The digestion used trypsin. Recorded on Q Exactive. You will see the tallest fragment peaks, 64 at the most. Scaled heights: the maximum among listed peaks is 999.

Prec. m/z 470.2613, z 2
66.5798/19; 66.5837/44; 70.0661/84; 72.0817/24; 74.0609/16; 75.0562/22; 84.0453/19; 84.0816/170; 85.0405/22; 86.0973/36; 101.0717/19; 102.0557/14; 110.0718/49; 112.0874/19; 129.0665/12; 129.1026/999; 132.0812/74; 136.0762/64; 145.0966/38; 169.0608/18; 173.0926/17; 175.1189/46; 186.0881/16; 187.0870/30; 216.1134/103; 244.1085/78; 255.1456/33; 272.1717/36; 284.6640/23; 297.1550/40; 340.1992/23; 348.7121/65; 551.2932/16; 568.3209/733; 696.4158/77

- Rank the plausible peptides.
  GWKPAQPR
Assignment confidence: 99%
Not ruled out: -

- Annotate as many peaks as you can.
  immonium P = 70.07, immonium Q-NH3 = 84.05, immonium K-NH3 = 84.08, immonium Q = 101.07, immonium R-NH3 = 112.09, y1 = 175.12, a2 = 216.11, b2 = 244.11, y2-NH3 = 255.15, y2 = 272.17, y5^2+ = 284.66, internal PAQ = 297.16, y6-NH3^2+ = 340.20, y6^2+ = 348.71, y5-NH3 = 551.29, y5 = 568.32, y6 = 696.42

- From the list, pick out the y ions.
  y1, y2, y5 and y6.